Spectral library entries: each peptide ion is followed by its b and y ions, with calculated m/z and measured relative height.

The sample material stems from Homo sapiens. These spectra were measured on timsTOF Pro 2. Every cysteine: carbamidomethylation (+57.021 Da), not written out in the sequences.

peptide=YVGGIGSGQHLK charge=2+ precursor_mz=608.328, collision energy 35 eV
320.160	37	b3+
377.182	100	b4+
397.256	41	y3+
490.266	4	b5+
525.314	36	y4+
582.336	36	y5+
669.368	9	y6+
726.389	79	y7+
839.473	38	y8+
896.495	35	y9+
953.516	39	y10+
956.458	23	b10+
1052.585	25	y11+
1069.542	5	b11+

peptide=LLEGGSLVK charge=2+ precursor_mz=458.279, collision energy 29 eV
413.239	14	b4+
470.261	13	b5+
503.319	32	y5+
557.293	9	b6+
689.383	18	y7+
769.445	12	b8+
802.467	100	y8+

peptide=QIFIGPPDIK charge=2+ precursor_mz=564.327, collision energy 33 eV
242.150	54	b2+
260.197	24	y2+
389.218	47	b3+
472.277	24	y4+
559.324	31	b5+
569.329	54	y5+
626.351	100	y6+
739.435	54	y7+
886.503	47	y8+
999.587	30	y9+

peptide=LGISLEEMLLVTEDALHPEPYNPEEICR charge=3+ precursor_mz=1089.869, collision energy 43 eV
484.313	78	b5+
613.356	60	b6+
742.398	39	b7+
770.846	57	y12++
873.439	44	b8+
917.415	33	y7+
920.420	98	y15++
981.516	100	b18++
984.941	18	y16++
986.523	51	b9+
1035.465	83	y17++
1085.000	86	y18++
1094.564	91	b20++
1099.607	77	b10+
1141.542	77	y19++
1198.084	53	y20++
1263.604	78	y21++
1328.125	45	y22++
1392.646	20	y23++
1403.626	25	y11+
1449.188	85	y24++
1492.704	56	y25++

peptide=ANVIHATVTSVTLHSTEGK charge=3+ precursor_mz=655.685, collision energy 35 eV
204.134	60	y2+
285.156	42	b3+
329.661	48	y6++
333.177	45	y3+
398.240	31	b4+
434.225	49	y4+
436.727	64	y8++
521.257	47	y5+
529.777	28	y10++
535.299	27	b5+
580.301	50	y11++
597.828	39	b12++
606.336	48	b6+
658.315	100	y6+
707.383	46	b7+
715.878	35	y14++
722.899	37	b14++
766.415	31	b15++
771.400	37	y7+
784.407	68	y15++
806.452	42	b8+
840.949	28	y16++
872.447	48	y8+
881.460	47	b17++
907.500	41	b9+
909.971	71	b18++
971.516	34	y9+
994.532	5	b10+
1058.548	24	y10+
1093.600	28	b11+
1159.595	25	y11+
1194.648	13	b12+
1258.664	23	y12+
1359.711	19	y13+
1430.749	27	y14+

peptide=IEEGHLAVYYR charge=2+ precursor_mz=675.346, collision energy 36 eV
566.257	38	b5+
671.351	87	y5+
750.378	100	b7+
784.435	56	y6+
849.446	94	b8+
978.516	46	y8+
1107.558	72	y9+

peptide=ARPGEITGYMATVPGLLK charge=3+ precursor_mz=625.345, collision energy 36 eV
363.201	30	b7++
373.281	16	y3+
382.220	24	b4+
430.302	29	y4+
473.243	23	b9++
511.262	22	b5+
527.355	100	y5+
624.346	28	b6+
624.806	26	b12++
626.424	41	y6+
725.394	22	b7+
727.471	41	y7+
751.377	20	b15++
775.418	3	y15++
782.416	56	b8+
798.508	30	y8+
929.549	27	y9+
945.479	56	b9+
1076.519	20	b10+
1092.612	22	y10+
1149.634	14	y11+
1248.604	22	b12+

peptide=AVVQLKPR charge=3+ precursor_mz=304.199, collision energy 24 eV
272.172	56	y2+
370.742	32	y6++
400.267	17	y3+
513.351	89	y4+
641.409	100	y5+
740.478	9	y6+